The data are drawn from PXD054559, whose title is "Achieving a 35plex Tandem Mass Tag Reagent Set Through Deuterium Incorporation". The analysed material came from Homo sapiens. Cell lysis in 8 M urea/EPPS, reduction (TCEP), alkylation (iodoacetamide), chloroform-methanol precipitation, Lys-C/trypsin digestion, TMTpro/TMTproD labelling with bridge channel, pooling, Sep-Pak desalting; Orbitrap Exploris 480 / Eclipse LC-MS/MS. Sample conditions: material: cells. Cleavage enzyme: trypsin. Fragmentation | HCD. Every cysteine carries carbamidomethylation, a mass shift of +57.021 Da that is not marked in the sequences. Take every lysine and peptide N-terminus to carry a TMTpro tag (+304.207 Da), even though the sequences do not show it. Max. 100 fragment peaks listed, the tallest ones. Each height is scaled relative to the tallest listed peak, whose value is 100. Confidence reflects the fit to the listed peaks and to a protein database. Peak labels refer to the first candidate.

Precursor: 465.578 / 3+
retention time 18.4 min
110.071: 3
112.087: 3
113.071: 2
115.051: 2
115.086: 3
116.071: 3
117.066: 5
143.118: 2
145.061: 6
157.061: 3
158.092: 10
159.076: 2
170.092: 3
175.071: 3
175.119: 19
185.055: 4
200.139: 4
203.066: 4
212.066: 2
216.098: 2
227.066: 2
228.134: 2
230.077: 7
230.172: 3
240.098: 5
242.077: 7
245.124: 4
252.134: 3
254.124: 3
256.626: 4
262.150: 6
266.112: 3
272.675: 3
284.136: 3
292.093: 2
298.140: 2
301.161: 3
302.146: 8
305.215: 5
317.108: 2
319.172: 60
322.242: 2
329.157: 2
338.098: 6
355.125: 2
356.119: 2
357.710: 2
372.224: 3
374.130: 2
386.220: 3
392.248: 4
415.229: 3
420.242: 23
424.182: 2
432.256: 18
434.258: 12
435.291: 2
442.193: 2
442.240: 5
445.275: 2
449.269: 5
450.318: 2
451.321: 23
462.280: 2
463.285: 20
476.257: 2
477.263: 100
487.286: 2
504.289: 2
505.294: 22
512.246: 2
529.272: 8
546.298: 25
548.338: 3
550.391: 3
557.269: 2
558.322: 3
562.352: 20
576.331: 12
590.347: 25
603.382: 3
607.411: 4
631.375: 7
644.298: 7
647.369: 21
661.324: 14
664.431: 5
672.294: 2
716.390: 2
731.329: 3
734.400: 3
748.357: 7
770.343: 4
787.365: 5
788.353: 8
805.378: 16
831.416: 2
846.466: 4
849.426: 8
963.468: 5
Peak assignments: 175.12 is y1+, 262.15 is y2+, 319.17 is y3+, 432.26 is y4+, 546.30 is y5+, 661.32 is y6+, 748.36 is y7+, 805.38 is y8+, 420.24 is b1+, 477.26 is b2+, 590.35 is b3+, 647.37 is b4+, 734.40 is b5+, 849.43 is b6+, 963.47 is b7+, 158.09 is y1-NH3+, 245.12 is y2-NH3+, 301.16 is y3-H2O+, 302.15 is y3-NH3+, 415.23 is y4-NH3+, 529.27 is y5-NH3+, 644.30 is y6-NH3+, 731.33 is y7-NH3+, 787.37 is y8-H2O+, 788.35 is y8-NH3+, 716.39 is b5-H2O+, 831.42 is b6-H2O+, 392.25 is a1+, 449.27 is a2+, 562.35 is a3+, 117.07 is int(GS-CO), 145.06 is int(GS), 175.07 is int(SD-CO), 185.06 is int(SD-H2O), 200.14 is int(NI-CO), 203.07 is int(SD), 228.13 is int(NI), 230.08 is int(DN), 317.11 is int(SDN), 374.13 is int(GSDN), 112.09 is imm R-NH3, 305.22 is intact tag
Peptide matches:
1) DGLGSDNIGSR (confidence 99%)
Molecular formula: C50[13C]7H96N16[15N]2O22 | Monoisotopic mass: 1393.7122 Da | Bonds covered: 10 of 10 | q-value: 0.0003 | From protein: RNA-binding protein 10 (RBM10, P98175) | Precursor neutral mass: 1393.712 Da | Residues the ladder does not order: none